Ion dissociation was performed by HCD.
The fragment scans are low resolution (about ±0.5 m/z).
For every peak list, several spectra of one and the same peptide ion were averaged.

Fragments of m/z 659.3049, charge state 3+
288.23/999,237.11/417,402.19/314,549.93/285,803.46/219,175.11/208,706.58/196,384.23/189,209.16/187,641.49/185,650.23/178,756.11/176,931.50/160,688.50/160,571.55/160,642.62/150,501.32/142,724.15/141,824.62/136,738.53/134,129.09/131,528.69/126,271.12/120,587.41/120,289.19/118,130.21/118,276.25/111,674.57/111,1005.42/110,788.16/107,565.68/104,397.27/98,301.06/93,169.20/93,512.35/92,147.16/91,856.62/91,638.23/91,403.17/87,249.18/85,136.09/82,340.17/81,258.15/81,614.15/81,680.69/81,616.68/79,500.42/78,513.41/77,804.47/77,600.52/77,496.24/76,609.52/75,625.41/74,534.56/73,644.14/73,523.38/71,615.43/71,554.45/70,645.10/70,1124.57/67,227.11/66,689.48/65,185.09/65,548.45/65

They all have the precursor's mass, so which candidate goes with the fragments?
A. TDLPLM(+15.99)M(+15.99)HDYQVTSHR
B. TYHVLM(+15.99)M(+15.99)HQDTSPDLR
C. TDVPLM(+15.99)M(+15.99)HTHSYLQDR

B; TYHVLM(+15.99)M(+15.99)HQDTSPDLR. Counting the matched b and y ions gives 8 for A, 16 for B and 3 for C.

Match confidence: 0.99
Labelled peaks: y1 +R 175.11 | y2 +L 288.23 | y4 +PD 500.42 | y5 +S 587.41 | y6 +T 688.50 | y7 +D 803.46 | y8 +Q 931.50 | y12++ 738.53 | y13++ +V 788.16 | y14++ +H 856.62 | y14+++ 571.55 | b3 +TYH 402.19 | b4 +V 501.32 | b8++ 523.38 | b3-H2O 384.23 | a2 237.11 | immonium Y 136.09 | b3 isotope 403.17 | y6 isotope 689.48 | y7 isotope 804.47